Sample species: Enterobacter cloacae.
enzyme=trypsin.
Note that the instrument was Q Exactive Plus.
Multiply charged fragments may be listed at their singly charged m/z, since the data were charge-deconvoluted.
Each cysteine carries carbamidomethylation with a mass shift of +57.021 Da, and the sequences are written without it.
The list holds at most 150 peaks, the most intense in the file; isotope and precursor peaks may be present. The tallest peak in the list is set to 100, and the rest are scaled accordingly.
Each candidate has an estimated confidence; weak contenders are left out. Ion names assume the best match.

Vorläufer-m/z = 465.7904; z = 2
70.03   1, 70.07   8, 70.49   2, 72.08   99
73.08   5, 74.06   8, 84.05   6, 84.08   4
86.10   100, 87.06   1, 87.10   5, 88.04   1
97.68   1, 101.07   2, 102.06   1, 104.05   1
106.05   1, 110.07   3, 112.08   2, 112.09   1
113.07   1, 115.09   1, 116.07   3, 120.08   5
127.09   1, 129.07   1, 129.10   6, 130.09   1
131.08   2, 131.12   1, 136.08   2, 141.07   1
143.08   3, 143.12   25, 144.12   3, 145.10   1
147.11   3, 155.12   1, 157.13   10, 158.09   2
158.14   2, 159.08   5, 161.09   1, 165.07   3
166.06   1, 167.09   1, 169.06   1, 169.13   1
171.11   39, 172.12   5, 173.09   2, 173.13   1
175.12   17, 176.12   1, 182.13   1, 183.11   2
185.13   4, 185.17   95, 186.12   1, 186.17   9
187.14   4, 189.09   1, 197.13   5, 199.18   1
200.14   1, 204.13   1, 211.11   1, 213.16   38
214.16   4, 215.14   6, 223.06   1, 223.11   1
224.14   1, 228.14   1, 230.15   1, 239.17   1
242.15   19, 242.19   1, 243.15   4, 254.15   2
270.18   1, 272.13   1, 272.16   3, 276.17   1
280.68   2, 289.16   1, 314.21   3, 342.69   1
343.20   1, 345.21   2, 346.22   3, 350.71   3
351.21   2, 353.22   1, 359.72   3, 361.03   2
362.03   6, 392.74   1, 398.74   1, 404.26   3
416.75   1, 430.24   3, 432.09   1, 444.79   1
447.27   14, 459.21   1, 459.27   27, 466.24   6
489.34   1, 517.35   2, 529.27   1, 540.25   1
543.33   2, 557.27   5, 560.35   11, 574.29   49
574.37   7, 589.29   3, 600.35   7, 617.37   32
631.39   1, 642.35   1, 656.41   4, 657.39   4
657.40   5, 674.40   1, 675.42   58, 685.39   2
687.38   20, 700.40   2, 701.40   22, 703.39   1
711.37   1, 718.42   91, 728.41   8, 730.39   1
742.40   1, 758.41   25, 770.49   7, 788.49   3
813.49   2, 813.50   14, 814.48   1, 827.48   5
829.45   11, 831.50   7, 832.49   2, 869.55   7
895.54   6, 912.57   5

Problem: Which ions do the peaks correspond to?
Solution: 175.12: y1; 346.22: y2; 447.27: y3; 560.35: y4; 280.68: y4++; 617.37: y5; 718.42: y6; 359.72: y6++; 831.50: y7; 213.16: b2; 314.21: b3; 158.09: y1-NH3; 430.24: y3-NH3; 543.33: y4-NH3; 600.35: y5-NH3; 700.40: y6-H2O; 701.40: y6-NH3; 350.71: y6-H2O++; 351.21: y6-NH3++; 813.50: y7-H2O; 814.48: y7-NH3; 353.22: b4-H2O; 185.17: a2; 131.08: internal TG-CO; 141.07: internal TG-H2O; 143.12: internal GL-CO; 159.08: internal TG; 171.11: internal GL; 187.14: internal LT-CO; 197.13: internal LT-H2O; 215.14: internal LT; 254.15: internal LTG-H2O; 272.16: internal LTG; 72.08: imm(V); 74.06: imm(T); 86.10: imm(L/I); 112.09: imm(R-NH3); 73.08: imm(V) isotope; 87.10: imm(L/I) isotope; 144.12: internal GL-CO isotope; 172.12: internal GL isotope; 176.12: y1 isotope; 186.17: a2 isotope; 214.16: b2 isotope

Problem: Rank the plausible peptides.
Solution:
1. VLTGLTK(+43.01)R - 0.90